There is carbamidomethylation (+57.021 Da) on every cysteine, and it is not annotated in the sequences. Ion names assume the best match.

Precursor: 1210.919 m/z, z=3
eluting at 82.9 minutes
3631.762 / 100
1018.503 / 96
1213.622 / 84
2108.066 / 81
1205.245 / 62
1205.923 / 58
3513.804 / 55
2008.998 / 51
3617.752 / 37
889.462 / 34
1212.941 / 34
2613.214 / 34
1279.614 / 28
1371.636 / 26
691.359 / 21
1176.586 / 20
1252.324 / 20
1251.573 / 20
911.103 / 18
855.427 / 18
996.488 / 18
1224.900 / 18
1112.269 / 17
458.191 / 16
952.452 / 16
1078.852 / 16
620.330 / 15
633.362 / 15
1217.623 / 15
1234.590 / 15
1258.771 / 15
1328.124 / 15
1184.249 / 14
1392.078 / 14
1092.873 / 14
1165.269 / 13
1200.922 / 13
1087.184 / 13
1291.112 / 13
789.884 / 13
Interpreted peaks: 620.33 (y6) | 691.36 (y7 +A) | 889.46 (y9 +PT) | 1018.50 (y10 +E) | 1279.61 (y12 +NF) | 633.36 (b6) | 2009.00 (b19) | 2108.07 (b20 +V) | 2613.21 (b24) | 952.45 (y18-H2O++) | 1205.25 (p-NH3+++) | 458.19 (VDEN internal)
Putative peptide: IATIFSYAANEEQSAIGEIVDENFEPTALDSSAK
Confidence in the match: 0.60
Runners-up: anything else - 0.40
Neutral mass: 3629.735 Da

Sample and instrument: Origin (species): Flavobacterium johnsoniae. Recorded for this sample: medium: CYE medium. Digestion protease: trypsin. The mass spectrometer was timsTOF Pro.